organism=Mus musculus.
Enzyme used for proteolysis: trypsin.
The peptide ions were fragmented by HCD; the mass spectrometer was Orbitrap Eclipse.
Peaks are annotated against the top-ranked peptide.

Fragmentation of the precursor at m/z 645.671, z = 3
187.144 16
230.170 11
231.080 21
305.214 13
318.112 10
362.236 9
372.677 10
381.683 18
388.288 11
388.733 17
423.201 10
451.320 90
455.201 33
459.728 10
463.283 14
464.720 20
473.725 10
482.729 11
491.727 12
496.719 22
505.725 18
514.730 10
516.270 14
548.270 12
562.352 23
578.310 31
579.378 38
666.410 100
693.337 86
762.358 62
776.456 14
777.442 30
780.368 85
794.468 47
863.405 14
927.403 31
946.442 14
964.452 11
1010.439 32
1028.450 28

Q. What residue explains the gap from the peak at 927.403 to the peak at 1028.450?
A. A gap of 101.047 fits threonine (T), residue mass 101.048.

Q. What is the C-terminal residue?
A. Residue: lysine (K).

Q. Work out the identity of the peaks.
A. 451.320 y1 +K(tmtpro); 579.378 y2 +Q; 666.410 y3 +S; 794.468 y4 +Q; 362.236 b1 +(tmtpro)-G; 463.283 b2 +T; 578.310 b3 +D; 693.337 b4 +D; 780.368 b5 +S; 927.403 b6 +M(ox); 1028.450 b7 +T; 562.352 y2-NH3; 776.456 y4-H2O; 777.442 y4-NH3; 388.733 y4-H2O++; 762.358 b5-H2O; 863.405 b6-CH4SO; 964.452 b7-CH4SO; 1010.439 b7-H2O; 305.214 intact tag

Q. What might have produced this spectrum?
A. (tmtpro)-GTDDSM(ox)TLQSQK(tmtpro) [confident]

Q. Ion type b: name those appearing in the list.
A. b1, b2, b3, b4, b5, b6 and b7.

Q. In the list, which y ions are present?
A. y1, y2, y3 and y4.

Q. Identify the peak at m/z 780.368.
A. The annotation at m/z 780.368 is b5, which stands for the first 5 residues (GTDDS), charge 1+.